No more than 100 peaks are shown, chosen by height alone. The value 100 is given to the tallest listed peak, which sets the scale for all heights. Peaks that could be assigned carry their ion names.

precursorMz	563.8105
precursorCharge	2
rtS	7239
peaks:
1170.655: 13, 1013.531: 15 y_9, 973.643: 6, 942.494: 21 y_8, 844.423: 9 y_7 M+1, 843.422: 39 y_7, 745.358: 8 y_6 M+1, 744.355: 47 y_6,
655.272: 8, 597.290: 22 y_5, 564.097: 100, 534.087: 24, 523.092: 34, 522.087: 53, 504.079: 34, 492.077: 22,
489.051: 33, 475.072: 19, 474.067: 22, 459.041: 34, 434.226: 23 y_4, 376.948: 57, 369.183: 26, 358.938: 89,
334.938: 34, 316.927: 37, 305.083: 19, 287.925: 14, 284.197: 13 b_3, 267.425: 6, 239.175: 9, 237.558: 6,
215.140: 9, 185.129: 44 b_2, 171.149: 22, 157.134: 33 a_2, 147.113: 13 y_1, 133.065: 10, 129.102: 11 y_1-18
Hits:
  LAVVFYGTEK - confident
PTMs: none
Molecular formula: C54H83N11O15
Theoretical neutral mass: 1125.6070 Da
Mass error: -0.5 ppm
Explained intensity: 29%
Bonds covered: 7 of 9
From protein: X-ray repair cross-complementing protein 6 (XRCC6, P12956)
Position in protein: 83-92
Organism: Homo sapiens
Measured neutral mass: 1125.606 Da
Cleavage: one end was not made by the enzyme
Residues the ladder does not order: G7-E9

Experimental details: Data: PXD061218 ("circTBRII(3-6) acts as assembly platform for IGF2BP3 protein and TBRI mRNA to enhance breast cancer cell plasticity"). The sample analysed here came from Homo sapiens. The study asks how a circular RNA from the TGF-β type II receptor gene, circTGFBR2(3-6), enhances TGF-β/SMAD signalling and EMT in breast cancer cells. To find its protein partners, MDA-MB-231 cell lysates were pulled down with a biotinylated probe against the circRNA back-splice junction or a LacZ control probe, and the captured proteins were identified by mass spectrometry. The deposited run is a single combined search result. Experimental condition: strain: MDA-MB-231; material: cell lysate; extract: RNA pull-down with biotinylated antisense probe, on-bead tryptic digest. The proteins underwent trypsin digestion. Fragmentation was carried out by HCD, with Orbitrap Exploris 480 as the instrument.